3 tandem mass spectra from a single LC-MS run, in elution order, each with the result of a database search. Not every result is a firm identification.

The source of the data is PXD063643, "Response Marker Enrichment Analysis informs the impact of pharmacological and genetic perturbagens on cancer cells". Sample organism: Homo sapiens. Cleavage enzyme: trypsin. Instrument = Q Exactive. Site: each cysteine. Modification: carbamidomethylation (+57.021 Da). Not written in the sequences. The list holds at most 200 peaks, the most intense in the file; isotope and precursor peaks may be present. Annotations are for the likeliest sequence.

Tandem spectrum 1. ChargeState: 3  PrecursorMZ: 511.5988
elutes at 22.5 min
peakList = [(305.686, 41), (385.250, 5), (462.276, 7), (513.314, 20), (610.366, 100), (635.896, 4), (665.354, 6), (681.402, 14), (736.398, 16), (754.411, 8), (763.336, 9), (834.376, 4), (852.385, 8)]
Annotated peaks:
  305.686 y5++
  513.314 y4
  610.366 y5
  681.402 y6
  754.411 b8-H3PO4
  763.336 b7-H2O
  834.376 b8-H2O
  852.385 b8
Sequence: KPLTS(+79.97)SSAAPQRPI
Match probability: 0.35
Runners-up: KPLTSS(+79.97)SAAPQRPI [0.30]; KPLT(+79.97)SSSAAPQRPI [0.20]; KPLTSSS(+79.97)AAPQRPI [0.05]
Localization is not certain.

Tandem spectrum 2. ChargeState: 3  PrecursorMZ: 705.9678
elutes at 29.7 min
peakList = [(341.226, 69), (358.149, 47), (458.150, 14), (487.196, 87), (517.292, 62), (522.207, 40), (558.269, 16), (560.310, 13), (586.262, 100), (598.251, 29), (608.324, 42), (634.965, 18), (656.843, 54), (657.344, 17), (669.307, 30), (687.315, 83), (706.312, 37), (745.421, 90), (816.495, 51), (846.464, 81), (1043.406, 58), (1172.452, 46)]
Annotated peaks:
  358.149 b3
  487.196 b4
  522.207 b10-H3PO4++
  558.269 a5
  560.310 y6
  586.262 b5
  669.307 b6-H2O
  687.315 b6
  745.421 y8
  846.464 y9
  1043.406 b10-H3PO4
  1172.452 b11-H3PO4
Sequence: GHYEVTGS(+79.97)DDETGKLQGSGV
Match probability: 0.80
Runners-up: GHYEVT(+79.97)GSDDETGKLQGSGV [0.05]
Localization is not certain.

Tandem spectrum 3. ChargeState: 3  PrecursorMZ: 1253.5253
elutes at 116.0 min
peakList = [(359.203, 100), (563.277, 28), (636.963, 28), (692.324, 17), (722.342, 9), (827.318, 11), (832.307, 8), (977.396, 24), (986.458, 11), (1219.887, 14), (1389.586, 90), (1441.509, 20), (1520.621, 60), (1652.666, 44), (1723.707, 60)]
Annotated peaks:
  563.277 y5
  692.324 y6
  977.396 b8
  986.458 y8
  1389.586 y11
  1520.621 y12
Sequence: DNEVDFQEYCVFLSCIAM(+15.99)MCNEFFEGFPDK picked at isotope +1
Match probability: 0.55
Runners-up: none of these [0.45]